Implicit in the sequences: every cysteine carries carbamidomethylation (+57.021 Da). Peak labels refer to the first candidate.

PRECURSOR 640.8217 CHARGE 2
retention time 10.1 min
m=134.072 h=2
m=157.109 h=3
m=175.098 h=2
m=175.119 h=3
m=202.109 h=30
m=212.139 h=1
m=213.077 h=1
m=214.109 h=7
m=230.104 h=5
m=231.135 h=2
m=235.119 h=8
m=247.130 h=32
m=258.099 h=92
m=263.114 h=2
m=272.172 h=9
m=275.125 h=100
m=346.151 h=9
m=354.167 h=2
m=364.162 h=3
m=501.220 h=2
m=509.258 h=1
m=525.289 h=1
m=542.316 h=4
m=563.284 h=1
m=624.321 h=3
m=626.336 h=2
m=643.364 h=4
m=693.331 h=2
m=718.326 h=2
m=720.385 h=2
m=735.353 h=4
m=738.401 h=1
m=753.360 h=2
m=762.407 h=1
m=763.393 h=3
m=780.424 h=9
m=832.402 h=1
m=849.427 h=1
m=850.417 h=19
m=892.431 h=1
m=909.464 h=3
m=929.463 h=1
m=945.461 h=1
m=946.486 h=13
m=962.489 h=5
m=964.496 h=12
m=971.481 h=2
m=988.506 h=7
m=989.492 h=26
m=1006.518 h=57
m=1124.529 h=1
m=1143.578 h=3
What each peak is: 157.109 (y1-H2O), 175.119 (y1), 235.119 (internal HP), 247.130 (a2), 272.172 (y2), 275.125 (b2), 346.151 (internal HPE-H2O), 354.167 (b3-H2O), 364.162 (internal HPE), 501.220 (b4), 525.289 (y5-NH3), 542.316 (y5), 563.284 (y10-H2O++), 626.336 (y6-NH3), 643.364 (y6), 762.407 (y7-H2O), 763.393 (y7-NH3), 780.424 (y7), 892.431 (y8-NH3), 909.464 (y8), 988.506 (y9-H2O), 989.492 (y9-NH3), 1006.518 (y9), 1143.578 (y10)
Suggested sequence: HHPEHTGGRPR
Certainty: confident
Modified residues: none; Elemental formula: C53H81N23O15; Explained intensity: 57%; Order taken from the database: G7-R9

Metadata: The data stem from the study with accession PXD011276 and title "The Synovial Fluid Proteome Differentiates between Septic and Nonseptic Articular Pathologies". Source species: Equus caballus. The study profiles the equine synovial fluid proteome to find protein markers that separate septic from non-septic joint disease, and osteoarthritis from osteochondrosis. Synovial fluid from clinically diagnosed horses and from healthy abattoir joints was compared by label-free quantitative proteomics. The runs here cover the healthy, osteoarthritis and osteochondrosis groups. Sample details: material: synovial fluid; health: osteoarthritis; extract: ProteoMiner low-abundance protein enrichment, on-bead tryptic digest. The protease used was trypsin. Acquisition instrument: Q Exactive.